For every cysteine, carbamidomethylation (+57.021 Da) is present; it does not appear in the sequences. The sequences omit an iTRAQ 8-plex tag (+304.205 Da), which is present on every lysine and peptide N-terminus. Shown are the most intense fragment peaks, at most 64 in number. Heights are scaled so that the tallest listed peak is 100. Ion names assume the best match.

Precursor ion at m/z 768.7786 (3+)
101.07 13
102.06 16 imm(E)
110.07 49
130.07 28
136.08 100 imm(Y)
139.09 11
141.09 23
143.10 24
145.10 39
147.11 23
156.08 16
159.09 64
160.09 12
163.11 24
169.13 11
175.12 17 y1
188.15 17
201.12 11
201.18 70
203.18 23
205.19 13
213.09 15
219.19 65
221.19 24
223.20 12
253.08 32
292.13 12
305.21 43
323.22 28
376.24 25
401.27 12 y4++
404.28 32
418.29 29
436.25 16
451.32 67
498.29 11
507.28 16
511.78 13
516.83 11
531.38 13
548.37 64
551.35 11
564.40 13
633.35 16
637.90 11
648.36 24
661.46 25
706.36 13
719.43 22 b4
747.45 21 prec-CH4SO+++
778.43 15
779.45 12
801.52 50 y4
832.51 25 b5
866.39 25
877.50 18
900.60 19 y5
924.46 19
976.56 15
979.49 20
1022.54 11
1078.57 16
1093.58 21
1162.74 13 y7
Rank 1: TLEALYM[+15.9949]YVVPKPR
Conf.: 0.90
Elemental formula: C93[13C]14H174N24[15N]2O27S
Calculated monoisotopic mass: 2303.3173 Da
Error: -1.4 ppm
Matched intensity: 19%
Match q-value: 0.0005
Source protein: Phosphate carrier protein, mitochondrial (C7M84_008017, A0A3R7MZV2)
Location: 228-241
Species: Penaeus vannamei

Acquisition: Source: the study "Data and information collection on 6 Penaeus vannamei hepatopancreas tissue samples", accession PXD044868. Species of origin: Penaeus vannamei. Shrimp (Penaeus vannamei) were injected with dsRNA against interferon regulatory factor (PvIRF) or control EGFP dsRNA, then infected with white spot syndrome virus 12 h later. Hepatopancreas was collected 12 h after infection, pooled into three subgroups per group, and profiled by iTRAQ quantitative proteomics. Experimental condition: material: hepatopancreas; treatment: white spot syndrome virus infection; time: 12 h post infection. Proteins were cut into peptides with trypsin. Run on Q Exactive HF.